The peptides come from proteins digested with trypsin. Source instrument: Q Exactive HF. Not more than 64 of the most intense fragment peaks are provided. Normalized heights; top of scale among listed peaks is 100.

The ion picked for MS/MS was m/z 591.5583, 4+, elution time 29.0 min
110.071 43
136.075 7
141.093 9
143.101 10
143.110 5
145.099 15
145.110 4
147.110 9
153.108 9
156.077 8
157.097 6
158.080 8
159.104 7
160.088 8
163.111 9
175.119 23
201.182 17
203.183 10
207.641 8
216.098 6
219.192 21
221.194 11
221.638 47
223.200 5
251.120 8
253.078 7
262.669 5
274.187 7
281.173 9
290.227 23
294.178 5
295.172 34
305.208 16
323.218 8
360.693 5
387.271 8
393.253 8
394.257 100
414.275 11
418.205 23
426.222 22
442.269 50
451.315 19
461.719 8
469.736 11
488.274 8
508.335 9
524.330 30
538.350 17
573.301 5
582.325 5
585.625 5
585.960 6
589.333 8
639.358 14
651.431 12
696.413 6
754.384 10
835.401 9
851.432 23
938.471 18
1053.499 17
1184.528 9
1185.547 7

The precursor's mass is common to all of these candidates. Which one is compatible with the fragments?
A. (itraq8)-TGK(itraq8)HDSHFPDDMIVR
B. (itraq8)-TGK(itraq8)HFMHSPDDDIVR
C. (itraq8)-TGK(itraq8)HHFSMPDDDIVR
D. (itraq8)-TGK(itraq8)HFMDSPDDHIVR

D, peptide (itraq8)-TGK(itraq8)HFMDSPDDHIVR. The number of matched b and y ions is 3 for A, 5 for B, 3 for C and 13 for D.

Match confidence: fairly confident, 90%
Peak assignments:
ion	m/z
y1	175.12
y2	274.19
y3	387.27
y4	524.33
y4^2+	262.67
y5	639.36
y6	754.38
y7	851.43
y7^2+	426.22
y8	938.47
y8^2+	469.74
y9	1053.50
y10	1184.53
Imm-H	110.07